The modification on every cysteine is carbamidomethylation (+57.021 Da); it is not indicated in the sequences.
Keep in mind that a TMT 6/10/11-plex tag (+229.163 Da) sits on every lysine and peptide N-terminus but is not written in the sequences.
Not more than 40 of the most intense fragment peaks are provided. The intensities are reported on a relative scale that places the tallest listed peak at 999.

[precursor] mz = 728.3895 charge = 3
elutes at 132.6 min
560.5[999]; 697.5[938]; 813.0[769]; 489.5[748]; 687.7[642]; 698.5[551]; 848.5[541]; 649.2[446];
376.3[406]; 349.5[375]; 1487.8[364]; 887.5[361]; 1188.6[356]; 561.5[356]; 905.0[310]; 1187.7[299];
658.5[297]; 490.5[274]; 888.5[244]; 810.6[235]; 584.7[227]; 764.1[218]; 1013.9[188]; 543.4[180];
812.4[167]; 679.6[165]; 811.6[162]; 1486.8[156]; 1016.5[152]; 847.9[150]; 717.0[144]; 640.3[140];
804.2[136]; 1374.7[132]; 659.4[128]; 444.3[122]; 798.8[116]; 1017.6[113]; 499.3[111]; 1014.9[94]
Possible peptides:
1. DVVDNDEGNWLHAIK | 0.99
Mods: only the fixed ones; Molecular formula: C91[13C]8H153N23[15N]2O30; Monoisotopic mass: 2182.1424 Da; Error: +1.9 ppm; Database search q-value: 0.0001; From protein: Tetratricopeptide repeat protein 33 (TTC33, Q6PID6); Protein positions: 31-45; Precursor neutral mass: 2182.147 Da
Explained peaks:
349.5 y4^2
376.3 y1
444.3 b2
489.5 y2
490.5 y2+i
543.4 b3
560.5 y3
561.5 y3+i
584.7 y8^2
649.2 y9^2
658.5 b4
659.4 b4+i
687.7 b10^2
697.5 y4
698.5 y4+i
810.6 y5
847.9 b13^2
887.5 b6
888.5 b6+i
1016.5 b7
1017.6 b7+i
1187.7 b9
1486.8 b11

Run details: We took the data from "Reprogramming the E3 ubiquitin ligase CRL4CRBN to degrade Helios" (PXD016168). Taxon: Homo sapiens. Conditions of this sample: run type: fraction series; strain: Jurkat; material: cells; health: T-cell acute lymphoblastic leukemia cell line; time: 4 hours; tmt channels: vehicle (DMSO) x3, ALV1 1 µM, ALV2 1 µM; fraction: 21. Peptides were produced with trypsin as the protease. The mass spectrometer used was Orbitrap Fusion Lumos, with CID as the fragmentation method. MS2 resolution: low (0.5 m/z tolerance).